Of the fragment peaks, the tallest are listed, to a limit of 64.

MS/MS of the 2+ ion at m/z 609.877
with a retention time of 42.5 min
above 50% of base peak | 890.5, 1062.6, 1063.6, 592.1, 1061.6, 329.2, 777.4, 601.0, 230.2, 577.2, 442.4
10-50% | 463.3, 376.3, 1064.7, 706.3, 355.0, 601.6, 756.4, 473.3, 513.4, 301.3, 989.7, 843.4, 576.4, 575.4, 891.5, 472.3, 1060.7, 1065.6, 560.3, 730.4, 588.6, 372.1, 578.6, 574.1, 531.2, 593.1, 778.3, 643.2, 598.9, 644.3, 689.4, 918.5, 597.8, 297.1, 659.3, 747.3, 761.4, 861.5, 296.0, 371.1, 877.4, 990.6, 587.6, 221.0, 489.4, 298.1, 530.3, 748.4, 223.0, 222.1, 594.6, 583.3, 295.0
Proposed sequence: (tmt)-VIANESK(tmt) 0.98
Matched intensity: 36%; Protein: Rho GTPase-activating protein 28 (ARHGAP28, Q9P2N2); Position in protein: 521-527; Protein's organism: Homo sapiens; Residues whose order the peaks leave open: N4-E5
Fragment annotation: 890.5 y6 | 329.2 b1 | 777.4 y5 | 601.0 precursor-H2O++ | 442.4 b2 | 463.3 y2 | 376.3 y1 | 706.3 y4 | 756.4 b5 | 513.4 b3 | 301.3 a1 | 843.4 b6 | 891.5 y6 isotope | 778.3 y5 isotope | 689.4 y4-NH3

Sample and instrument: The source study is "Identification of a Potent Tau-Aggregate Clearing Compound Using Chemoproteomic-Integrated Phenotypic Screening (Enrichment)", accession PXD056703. The biological source of the sample is Homo sapiens. The sample: strain: SH-SY5Y; material: cell lysate; extract: streptavidin enrichment of probe-labelled proteins. Digestion: trypsin. Instrument: Orbitrap Fusion Lumos (fragmentation by CID). Low-resolution MS/MS; allow 0.5 m/z on fragment masses.